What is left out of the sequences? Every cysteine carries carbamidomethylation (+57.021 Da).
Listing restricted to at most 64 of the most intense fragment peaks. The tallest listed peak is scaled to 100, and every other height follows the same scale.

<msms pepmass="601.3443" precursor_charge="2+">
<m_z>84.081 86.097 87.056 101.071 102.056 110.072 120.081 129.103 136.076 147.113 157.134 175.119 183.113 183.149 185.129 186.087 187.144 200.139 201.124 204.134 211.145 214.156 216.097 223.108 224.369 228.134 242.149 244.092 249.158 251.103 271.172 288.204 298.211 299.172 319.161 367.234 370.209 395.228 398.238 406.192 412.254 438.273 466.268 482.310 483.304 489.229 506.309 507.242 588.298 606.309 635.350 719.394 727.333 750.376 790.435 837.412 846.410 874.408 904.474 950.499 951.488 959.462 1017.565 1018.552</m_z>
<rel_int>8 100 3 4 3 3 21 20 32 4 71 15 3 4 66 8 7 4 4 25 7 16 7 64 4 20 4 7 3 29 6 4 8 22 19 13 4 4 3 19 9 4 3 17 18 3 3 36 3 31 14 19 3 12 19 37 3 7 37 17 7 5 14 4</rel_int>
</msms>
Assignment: ALLNALVTSN(deam)GK (99%)
Modifications: deamidation on N10
Cleavages seen: 10 of 11
Protein's organism: Verticillium dahliae
Stretches of unproven order: A1-L2
Peak annotations: 84.081 -> imm K-NH3, 86.097 -> imm L/I, 87.056 -> imm N, 129.103 -> y_1-H2O, 147.113 -> y_1, 157.134 -> a_2, 183.113 -> int VT-H2O, 185.129 -> b_2, 186.087 -> int NA, 200.139 -> int LN-CO, 201.124 -> int VT, 204.134 -> y_2, 228.134 -> int LN, 298.211 -> b_3, 299.172 -> int LNA, 319.161 -> y_3, 395.228 -> b_4-NH3, 398.238 -> int NALV, 406.192 -> y_4, 412.254 -> b_4, 466.268 -> b_5-NH3, 489.229 -> y_5-H2O, 507.242 -> y_5, 588.298 -> y_6-H2O, 606.309 -> y_6, 719.394 -> y_7, 790.435 -> y_8, 904.474 -> y_9, 1017.565 -> y_10

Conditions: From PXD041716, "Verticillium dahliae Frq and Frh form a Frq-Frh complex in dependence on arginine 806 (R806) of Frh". The sample was sourced from Verticillium dahliae JR2. The sample was digested using trypsin. MS used: Q Exactive HF. Fragment peaks have been charge-reduced to 1+ wherever their charge could be determined.